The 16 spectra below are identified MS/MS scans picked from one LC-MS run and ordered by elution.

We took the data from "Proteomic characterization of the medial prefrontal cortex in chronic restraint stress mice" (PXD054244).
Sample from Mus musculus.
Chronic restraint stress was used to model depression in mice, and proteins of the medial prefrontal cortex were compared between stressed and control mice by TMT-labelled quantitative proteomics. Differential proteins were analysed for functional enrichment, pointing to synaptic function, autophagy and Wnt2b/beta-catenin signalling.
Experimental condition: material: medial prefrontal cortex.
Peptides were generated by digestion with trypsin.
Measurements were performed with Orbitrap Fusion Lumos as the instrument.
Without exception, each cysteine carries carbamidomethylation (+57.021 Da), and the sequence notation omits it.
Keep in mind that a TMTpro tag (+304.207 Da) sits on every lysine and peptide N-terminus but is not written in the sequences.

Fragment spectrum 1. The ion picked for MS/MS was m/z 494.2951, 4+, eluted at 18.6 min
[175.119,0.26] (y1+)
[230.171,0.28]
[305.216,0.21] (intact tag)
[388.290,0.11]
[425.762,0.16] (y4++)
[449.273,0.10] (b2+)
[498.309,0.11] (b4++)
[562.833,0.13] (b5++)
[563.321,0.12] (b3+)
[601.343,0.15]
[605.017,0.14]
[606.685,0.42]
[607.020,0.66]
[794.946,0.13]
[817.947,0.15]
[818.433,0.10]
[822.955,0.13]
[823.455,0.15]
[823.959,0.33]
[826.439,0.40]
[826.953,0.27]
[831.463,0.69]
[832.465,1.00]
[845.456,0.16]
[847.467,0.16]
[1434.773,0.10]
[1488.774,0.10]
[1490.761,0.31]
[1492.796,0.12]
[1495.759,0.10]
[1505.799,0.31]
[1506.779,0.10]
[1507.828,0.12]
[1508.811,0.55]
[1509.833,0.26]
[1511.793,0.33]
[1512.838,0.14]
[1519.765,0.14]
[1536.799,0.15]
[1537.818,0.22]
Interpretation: SGNKEENKR (0.90)
Chemical formula: C65[13C]21H147N19[15N]6O26

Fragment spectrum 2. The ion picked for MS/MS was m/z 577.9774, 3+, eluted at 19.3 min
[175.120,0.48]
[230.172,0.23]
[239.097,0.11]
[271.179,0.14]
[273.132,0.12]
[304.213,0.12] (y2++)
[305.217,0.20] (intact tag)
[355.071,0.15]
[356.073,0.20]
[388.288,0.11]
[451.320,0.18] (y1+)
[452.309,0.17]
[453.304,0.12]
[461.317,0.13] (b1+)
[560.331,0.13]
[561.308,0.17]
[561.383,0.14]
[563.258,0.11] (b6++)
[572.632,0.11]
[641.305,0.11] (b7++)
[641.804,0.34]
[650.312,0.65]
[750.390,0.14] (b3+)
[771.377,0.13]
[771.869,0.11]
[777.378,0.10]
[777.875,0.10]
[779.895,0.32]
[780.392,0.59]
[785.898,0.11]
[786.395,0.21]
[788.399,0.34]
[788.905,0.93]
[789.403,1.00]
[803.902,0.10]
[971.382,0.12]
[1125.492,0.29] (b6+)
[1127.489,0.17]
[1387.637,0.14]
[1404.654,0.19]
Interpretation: RCEEMDRK (0.90)
Chemical formula: C58[13C]14H124N18[15N]4O22S2

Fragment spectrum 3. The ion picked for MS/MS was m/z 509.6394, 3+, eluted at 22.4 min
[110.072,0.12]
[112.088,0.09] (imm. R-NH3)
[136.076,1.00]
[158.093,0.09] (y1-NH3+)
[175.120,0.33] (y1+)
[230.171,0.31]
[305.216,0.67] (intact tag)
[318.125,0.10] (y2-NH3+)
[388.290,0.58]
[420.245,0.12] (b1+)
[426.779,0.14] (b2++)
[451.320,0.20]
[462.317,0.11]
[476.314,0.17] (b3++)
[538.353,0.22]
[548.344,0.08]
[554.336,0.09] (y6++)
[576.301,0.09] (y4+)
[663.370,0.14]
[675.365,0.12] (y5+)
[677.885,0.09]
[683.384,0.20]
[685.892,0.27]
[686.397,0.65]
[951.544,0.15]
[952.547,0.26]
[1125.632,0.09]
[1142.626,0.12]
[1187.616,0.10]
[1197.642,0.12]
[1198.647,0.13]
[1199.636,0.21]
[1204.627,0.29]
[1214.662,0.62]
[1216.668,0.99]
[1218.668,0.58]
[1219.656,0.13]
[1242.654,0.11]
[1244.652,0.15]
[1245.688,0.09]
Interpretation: DKVIQCR (0.90)
Chemical formula: C53[13C]14H117N15[15N]4O18S

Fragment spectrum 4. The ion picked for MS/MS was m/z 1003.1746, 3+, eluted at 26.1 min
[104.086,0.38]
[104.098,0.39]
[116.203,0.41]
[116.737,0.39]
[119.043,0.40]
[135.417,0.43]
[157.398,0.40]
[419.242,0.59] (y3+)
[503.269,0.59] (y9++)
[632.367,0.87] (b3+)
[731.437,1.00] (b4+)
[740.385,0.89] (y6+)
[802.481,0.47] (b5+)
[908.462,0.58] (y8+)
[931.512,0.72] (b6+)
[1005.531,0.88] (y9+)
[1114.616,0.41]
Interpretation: AQQVAEQQSQQEQGGTPPAPHSPFR (0.90)
Chemical formula: C122[13C]7H200N38[15N]2O43

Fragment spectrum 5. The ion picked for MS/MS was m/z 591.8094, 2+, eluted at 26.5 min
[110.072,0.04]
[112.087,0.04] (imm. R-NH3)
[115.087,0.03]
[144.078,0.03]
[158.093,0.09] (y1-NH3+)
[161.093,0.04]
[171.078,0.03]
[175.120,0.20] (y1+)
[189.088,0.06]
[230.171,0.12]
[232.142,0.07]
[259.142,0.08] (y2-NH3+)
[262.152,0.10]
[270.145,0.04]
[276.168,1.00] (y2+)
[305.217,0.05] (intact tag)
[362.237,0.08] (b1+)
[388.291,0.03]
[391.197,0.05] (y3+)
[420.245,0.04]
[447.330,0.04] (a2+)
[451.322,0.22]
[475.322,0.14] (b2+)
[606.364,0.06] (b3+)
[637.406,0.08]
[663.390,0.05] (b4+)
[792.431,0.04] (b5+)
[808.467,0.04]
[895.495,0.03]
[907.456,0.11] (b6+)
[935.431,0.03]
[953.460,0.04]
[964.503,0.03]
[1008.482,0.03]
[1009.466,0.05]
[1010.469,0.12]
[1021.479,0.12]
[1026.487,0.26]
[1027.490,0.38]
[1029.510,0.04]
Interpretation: GIMGEDTR (0.99)
Chemical formula: C42[13C]7H84N12[15N]2O17S

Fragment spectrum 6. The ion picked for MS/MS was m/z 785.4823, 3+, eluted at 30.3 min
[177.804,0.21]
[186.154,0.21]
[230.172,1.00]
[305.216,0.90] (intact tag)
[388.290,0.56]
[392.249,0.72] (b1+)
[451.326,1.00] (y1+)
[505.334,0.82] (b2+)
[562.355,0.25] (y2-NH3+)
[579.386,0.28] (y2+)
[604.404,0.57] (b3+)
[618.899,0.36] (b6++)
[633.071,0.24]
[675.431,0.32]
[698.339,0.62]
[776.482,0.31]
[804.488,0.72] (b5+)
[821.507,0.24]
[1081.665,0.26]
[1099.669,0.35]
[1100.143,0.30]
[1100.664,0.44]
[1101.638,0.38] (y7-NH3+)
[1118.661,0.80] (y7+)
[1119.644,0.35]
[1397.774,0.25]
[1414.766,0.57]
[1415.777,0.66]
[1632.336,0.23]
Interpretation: SIVAEKPSNQLQK (0.99)
Chemical formula: C86[13C]21H183N21[15N]6O30

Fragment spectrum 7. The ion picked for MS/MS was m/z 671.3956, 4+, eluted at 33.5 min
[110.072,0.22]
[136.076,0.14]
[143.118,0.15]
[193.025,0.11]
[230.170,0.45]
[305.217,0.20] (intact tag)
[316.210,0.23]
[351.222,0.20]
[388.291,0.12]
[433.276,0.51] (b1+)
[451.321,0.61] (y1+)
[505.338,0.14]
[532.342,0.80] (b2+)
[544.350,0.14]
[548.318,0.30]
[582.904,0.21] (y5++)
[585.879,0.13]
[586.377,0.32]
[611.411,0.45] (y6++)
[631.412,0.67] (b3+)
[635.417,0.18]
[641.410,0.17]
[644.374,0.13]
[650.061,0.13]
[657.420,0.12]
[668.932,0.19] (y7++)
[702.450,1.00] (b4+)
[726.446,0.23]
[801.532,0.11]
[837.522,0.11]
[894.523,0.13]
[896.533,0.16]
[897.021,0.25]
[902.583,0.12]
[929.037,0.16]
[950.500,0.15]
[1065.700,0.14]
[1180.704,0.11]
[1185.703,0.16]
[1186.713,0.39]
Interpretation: QVVAVTGDGTNDGPALKK (0.90)
Chemical formula: C99[13C]21H203N25[15N]6O36

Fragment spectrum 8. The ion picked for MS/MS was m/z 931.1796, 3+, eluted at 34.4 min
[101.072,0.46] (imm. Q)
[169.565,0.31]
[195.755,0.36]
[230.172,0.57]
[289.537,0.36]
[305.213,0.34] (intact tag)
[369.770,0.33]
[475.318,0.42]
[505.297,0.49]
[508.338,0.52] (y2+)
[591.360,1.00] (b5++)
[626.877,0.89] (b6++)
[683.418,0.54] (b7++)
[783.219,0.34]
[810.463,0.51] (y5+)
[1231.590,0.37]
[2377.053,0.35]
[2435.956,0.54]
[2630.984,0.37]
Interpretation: KDTVEAIQEEETSSQGK (0.90)
Chemical formula: C100[13C]21H202N24[15N]6O43

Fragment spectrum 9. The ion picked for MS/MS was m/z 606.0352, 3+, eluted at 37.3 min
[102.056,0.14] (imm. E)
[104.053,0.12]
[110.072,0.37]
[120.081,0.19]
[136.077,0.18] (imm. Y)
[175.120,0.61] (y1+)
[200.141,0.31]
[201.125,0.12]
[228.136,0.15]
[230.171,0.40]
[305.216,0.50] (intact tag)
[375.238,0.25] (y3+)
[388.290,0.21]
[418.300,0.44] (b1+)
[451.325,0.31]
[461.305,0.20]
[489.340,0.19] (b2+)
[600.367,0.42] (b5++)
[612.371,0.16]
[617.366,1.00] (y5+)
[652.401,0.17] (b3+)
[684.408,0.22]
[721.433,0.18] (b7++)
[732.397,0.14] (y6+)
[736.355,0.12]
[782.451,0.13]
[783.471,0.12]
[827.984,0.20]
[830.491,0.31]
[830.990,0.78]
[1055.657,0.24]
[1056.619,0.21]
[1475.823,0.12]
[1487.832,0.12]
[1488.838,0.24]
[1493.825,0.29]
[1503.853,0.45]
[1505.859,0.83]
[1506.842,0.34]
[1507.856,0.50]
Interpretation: LAYKDLEISR (0.99)
Chemical formula: C70[13C]14H140N16[15N]4O23

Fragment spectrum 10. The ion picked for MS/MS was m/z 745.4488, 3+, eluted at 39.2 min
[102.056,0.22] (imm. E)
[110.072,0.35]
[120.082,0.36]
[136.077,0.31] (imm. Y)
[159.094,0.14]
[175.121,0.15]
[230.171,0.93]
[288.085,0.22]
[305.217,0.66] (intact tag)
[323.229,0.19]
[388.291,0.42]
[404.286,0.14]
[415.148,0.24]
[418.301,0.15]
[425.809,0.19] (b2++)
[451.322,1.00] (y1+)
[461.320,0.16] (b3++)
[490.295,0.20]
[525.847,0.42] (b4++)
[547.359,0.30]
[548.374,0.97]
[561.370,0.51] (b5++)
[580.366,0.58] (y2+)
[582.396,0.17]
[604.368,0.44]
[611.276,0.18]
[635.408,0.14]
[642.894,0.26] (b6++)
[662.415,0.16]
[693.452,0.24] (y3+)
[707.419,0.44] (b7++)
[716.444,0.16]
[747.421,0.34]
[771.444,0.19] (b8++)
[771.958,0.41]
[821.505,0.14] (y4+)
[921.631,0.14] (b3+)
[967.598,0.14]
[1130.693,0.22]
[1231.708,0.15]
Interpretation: KLAEAYEQIEK (0.99)
Chemical formula: C83[13C]21H171N17[15N]6O29

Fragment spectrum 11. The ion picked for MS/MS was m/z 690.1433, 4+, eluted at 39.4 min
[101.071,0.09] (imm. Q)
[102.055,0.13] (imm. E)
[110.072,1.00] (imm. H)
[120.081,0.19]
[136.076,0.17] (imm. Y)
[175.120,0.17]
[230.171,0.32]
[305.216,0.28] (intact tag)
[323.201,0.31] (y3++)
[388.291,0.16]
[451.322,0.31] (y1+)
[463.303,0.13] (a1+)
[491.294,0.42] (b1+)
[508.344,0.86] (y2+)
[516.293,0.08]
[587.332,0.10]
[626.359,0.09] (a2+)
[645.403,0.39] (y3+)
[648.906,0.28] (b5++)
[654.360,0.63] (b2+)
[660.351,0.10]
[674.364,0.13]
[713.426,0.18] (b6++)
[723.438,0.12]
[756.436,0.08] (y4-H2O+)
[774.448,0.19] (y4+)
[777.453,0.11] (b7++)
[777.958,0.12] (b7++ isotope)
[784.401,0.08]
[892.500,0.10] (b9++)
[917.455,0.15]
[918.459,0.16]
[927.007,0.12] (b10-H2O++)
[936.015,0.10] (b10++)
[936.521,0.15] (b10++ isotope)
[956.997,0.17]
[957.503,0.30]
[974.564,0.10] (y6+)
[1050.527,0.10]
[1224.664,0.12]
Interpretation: WYPLKEQTESIEHGK (0.99)
Chemical formula: C108[13C]21H200N24[15N]6O35

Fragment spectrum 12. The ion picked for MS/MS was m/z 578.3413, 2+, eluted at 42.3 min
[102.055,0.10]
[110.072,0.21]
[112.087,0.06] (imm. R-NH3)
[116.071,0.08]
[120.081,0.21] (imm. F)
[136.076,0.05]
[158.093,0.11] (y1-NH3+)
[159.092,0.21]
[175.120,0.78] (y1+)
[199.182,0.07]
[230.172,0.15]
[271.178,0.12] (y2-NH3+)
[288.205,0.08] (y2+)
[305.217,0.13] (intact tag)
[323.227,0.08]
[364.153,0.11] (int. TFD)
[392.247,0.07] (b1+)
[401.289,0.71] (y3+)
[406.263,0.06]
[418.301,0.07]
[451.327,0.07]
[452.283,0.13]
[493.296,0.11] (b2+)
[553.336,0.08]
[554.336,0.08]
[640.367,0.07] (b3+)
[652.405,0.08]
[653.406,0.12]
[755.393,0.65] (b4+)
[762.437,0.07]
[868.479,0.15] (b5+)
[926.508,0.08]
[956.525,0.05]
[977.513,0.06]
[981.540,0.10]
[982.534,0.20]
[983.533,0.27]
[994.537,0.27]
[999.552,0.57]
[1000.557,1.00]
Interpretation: STFDLLR (0.99)
Chemical formula: C46[13C]7H87N11[15N]2O15

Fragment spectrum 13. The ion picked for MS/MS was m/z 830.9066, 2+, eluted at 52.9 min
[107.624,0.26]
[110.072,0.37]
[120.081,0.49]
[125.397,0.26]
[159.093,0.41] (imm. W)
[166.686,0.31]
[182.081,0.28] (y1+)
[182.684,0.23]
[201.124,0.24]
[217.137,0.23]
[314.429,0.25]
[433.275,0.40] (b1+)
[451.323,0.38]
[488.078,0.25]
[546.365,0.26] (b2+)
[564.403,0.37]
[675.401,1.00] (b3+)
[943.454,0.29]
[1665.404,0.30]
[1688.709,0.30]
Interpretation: QLEWDDSTLSY (0.90)
Chemical formula: C68[13C]7H110N14[15N]2O26

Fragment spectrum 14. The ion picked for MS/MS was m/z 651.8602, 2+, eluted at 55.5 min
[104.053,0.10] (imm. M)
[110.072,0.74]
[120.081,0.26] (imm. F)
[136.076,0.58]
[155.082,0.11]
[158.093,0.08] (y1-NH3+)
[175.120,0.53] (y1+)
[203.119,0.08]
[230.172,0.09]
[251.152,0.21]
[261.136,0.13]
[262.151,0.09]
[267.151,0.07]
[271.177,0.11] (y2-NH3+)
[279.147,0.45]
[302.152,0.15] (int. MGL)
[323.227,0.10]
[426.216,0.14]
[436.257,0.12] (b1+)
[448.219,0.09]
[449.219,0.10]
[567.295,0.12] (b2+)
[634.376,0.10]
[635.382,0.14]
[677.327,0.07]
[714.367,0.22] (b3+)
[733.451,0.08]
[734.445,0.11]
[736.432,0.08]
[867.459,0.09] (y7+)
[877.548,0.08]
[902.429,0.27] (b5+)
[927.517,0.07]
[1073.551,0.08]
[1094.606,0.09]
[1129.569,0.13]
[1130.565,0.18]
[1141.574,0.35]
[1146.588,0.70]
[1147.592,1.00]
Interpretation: MMFMGLIR (0.99)
Chemical formula: C52[13C]7H100N12[15N]2O12S3

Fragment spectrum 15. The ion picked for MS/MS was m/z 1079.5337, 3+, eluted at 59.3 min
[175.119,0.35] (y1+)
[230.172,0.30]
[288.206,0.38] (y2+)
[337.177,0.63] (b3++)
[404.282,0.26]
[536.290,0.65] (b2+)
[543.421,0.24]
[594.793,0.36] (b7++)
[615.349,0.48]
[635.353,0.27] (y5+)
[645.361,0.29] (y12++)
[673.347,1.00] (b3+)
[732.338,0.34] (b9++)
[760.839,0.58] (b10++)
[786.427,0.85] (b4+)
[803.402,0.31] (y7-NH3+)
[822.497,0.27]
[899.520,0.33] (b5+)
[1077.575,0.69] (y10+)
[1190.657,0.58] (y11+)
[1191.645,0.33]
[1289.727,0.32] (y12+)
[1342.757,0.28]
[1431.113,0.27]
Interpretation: ACHILECCDGLAQDVIGSIGQAFELR (0.99)
Chemical formula: C131[13C]7H223N37[15N]2O44S3

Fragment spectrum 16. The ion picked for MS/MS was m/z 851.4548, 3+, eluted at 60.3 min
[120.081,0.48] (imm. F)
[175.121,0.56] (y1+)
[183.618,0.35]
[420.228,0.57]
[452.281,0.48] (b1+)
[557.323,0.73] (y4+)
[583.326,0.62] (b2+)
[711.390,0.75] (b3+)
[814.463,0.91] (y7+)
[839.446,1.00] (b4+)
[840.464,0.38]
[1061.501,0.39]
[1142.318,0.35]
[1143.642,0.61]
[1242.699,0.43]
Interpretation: FMQQMAGNVVSQLSGLPVWR (0.90)
Chemical formula: C108[13C]7H183N29[15N]2O30S2